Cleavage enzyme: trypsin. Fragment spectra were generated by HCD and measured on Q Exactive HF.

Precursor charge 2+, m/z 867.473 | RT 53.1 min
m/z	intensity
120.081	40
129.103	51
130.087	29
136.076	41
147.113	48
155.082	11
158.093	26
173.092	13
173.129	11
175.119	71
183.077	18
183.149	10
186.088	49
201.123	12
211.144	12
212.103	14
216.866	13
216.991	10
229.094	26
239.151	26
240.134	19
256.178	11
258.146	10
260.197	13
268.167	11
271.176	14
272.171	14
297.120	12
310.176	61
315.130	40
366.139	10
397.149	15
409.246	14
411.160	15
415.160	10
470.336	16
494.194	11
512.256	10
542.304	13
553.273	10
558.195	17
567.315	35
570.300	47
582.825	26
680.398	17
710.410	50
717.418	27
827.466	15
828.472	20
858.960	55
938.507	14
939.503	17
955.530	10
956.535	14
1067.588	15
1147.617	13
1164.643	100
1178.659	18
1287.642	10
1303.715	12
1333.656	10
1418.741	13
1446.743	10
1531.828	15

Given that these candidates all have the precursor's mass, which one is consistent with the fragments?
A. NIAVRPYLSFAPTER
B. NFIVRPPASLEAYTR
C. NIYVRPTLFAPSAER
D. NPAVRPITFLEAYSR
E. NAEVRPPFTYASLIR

(E)

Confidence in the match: 0.99
Explained peaks:
  175.119 y1
  1067.588 y9
  1164.643 y10
  582.825 y10^2
  710.410 y12^2
  186.088 b2
  315.130 b3
  570.300 b5
  1333.656 b12
  1446.743 b13
  271.176 y2-NH3
  1147.617 y10-NH3
  1303.715 y11-NH3
  1531.828 y13-NH3
  297.120 b3-H2O
  553.273 b5-NH3
  158.093 a2
  542.304 a5
  1418.741 a13
  858.960 precursor-NH3^2
  173.129 internal SL-CO
  201.123 internal SL
  256.178 internal VR
  120.081 imm(F)
  136.076 imm(Y)
Likely interfering peptide: EAGGNM[Oxidation]SIQFLGTVYK, charge 2, m/z 865.93; its peaks: y1 147.113, y2 310.176, y3 409.246, y5 567.315, y6 680.398, y7 827.466, y8 955.530